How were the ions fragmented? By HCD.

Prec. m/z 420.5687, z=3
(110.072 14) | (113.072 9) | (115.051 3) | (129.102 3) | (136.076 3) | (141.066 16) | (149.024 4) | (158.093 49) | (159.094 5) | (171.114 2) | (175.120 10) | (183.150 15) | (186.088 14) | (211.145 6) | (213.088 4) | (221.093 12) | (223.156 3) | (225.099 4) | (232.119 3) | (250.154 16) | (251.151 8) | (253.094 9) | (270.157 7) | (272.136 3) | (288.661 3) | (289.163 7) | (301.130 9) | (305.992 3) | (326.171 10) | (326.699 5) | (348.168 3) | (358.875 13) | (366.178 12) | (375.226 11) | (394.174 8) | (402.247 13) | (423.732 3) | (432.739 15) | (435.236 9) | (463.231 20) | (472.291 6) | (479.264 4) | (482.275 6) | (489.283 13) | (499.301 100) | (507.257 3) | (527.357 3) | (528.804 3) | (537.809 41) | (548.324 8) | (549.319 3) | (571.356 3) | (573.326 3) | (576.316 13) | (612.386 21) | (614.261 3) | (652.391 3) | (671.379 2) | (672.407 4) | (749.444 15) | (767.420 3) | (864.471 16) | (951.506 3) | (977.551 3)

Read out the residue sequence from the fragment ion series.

The precursor is at m/z 420.5687, its charge is 3+, and its neutral mass is 1258.684 Da.

y-ion ladder, read starting at the C-terminus, from H2O plus a proton (19.018):
y1 175.120: +156.102 = R
y2 289.163: +114.043 = N
y3 402.247: +113.084 = L/I
y4 499.301: +97.054 = P
y5 612.386: +113.085 = L/I
y6 749.444: +137.058 = H
y7 864.471: +115.027 = D
y8 977.551: +113.080 = L/I
From the last y ion to the intact peptide (MH+): 282.14 = a gap (residues unknown)

Sequence with mass gaps: <gap 282.14>LDHLPLNR. Mass does not tell L from I, so L stands for either.

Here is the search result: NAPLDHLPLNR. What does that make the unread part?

NAP accounts for the 282.14 gap (calc. 282.133).
Whole peptide: calculated 1258.678 Da, measured 1258.684.

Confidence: 99%
Fragment annotation: 110.072 (immonium H), 158.093 (a2), 175.120 (y1), 183.150 (int(PL-CO)), 186.088 (b2), 211.145 (int(PL)), 223.156 (int(HL-CO)), 225.099 (int(DH-CO)), 250.154 (y4 2+), 251.151 (int(HL)), 253.094 (int(DH)), 272.136 (y2-NH3), 289.163 (y2), 326.171 (int(PLD)), 358.875 (y9 3+), 366.178 (int(LDH)), 375.226 (y6 2+), 402.247 (y3), 423.732 (y7-H2O 2+), 432.739 (y7 2+), 463.231 (int(PLDH)), 479.264 (int(LDHL)), 482.275 (y4-NH3), 489.283 (y8 2+), 499.301 (y4), 528.804 (y9-H2O 2+), 537.809 (y9 2+), 573.326 (y10 2+), 576.316 (int(PLDHL)), 612.386 (y5), 749.444 (y6), 864.471 (y7), 977.551 (y8)